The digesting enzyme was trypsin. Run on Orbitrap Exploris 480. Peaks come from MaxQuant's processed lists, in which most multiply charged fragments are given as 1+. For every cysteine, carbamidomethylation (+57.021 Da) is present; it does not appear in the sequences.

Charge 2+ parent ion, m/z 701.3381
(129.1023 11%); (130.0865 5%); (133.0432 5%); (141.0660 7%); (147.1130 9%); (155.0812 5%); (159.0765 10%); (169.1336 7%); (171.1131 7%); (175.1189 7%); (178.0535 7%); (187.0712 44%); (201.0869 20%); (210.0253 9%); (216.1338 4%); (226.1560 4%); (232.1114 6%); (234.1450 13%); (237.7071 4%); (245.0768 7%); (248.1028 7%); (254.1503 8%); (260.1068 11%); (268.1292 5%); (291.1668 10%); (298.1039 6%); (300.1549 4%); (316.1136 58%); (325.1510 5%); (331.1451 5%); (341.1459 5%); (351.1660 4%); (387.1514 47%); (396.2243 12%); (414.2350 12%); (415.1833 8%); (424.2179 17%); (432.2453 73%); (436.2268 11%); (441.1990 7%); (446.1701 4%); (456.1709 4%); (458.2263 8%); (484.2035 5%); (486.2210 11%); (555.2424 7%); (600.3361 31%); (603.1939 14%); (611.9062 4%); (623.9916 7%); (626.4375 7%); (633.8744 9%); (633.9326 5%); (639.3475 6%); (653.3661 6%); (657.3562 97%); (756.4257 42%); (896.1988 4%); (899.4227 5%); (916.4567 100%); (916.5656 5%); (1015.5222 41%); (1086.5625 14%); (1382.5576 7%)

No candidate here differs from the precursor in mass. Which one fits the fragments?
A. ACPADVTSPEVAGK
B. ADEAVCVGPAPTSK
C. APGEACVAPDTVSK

Best fit: B
In terms of matched b and y ions, the counts are 2 for A, 13 for B and 2 for C.

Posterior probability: 99%
Peak labels:
- y1, 147.1130
- y2, 234.1450
- y4, 432.2453
- y6, 600.3361
- y7, 657.3562
- y8, 756.4257
- y9, 916.4567
- y10, 1015.5222
- y11, 1086.5625
- b2, 187.0712
- b3, 316.1136
- b4, 387.1514
- b5, 486.2210
- y1-H2O, 129.1023
- y1-NH3, 130.0865
- y2-H2O, 216.1338
- y4-H2O, 414.2350
- y7-H2O, 639.3475
- y9-NH3, 899.4227
- b3-H2O, 298.1039
- a2, 159.0765
- a5, 458.2263
- int(GP), 155.0812
- int(AV), 171.1131
- int(EA), 201.0869
- int(VC-CO), 232.1114
- int(DE), 245.0768
- int(VGP), 254.1503
- int(VC), 260.1068
- int(EAV), 300.1549
- int(AVC), 331.1451
- int(DEAV), 415.1833
- C(cam) immonium, 133.0432